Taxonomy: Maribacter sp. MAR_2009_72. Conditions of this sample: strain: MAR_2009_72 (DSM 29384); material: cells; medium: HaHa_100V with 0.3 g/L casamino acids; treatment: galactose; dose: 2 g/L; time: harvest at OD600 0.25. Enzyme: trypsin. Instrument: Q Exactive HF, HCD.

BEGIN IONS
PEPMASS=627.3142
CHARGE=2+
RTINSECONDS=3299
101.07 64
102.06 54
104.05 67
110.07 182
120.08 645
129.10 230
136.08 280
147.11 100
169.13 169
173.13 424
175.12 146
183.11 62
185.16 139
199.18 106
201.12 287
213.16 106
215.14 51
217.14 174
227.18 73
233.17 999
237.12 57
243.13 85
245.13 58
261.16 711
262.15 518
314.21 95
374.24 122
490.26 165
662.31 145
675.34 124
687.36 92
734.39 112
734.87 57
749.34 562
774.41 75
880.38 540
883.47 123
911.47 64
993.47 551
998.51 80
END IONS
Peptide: FIIMSGDIDSR (99%)
Modified residues: none; Calculated monoisotopic mass: 1252.6122 Da; Intensity explained: 64%; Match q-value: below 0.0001; Observed mass: 1252.614 Da
Ion assignments:
mz,ion
104.05,imm M
120.08,imm F
175.12,y1
199.18,int(II-CO)
217.14,int(IM-CO)
227.18,int(II)
233.17,a2
245.13,int(IM)
261.16,b2
262.15,y2
374.24,b3
490.26,y4
662.31,y6
749.34,y7
880.38,y8
993.47,y9